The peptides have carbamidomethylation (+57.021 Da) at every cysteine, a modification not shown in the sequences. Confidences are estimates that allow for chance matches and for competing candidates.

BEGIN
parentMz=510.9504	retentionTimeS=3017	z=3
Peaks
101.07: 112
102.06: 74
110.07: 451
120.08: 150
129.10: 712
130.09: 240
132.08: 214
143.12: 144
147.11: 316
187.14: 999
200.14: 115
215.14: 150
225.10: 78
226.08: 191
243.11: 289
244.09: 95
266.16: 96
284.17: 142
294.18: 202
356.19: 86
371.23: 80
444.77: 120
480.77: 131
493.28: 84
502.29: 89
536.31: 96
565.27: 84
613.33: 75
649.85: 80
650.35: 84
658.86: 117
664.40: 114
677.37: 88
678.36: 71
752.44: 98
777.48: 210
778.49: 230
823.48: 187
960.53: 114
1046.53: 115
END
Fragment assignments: {"y1+ +K": 147.11, "y2+ +H": 284.17, "y6+": 752.44, "y7+ +A": 823.48, "y8+ +H": 960.53, "y8++": 480.77, "y11++ +ENI": 658.86, "b2+ +TL": 215.14, "y1-H2O+": 129.10, "y1-NH3+": 130.09, "y2-H2O+": 266.16, "y11-H2O++": 649.85, "a2+": 187.14, "internal EN-H2O": 226.08, "internal QN": 243.11, "internal EN": 244.09, "internal IQN": 356.19, "imm(Q)": 101.07, "imm(E)": 102.06, "imm(H)": 110.07, "y11-H2O++ isotope": 650.35}
Interpretation: TLENIHAIQNIHK
P(correct): 99%
Alternatives: nothing close
Mods: none; Theoretical neutral mass: 1529.8314 Da; Mass error: -1.3 ppm; Explained intensity: 67%; Bonds covered: 6 of 12; Species: Helicobacter cinaedi

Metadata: Sample origin: Helicobacter cinaedi CCUG 18818 = ATCC BAA-847. The sample: strain: ATCC BAA-847. Protein digestion was performed with trypsin. The mass spectrometer used for acquisition was Q Exactive HF.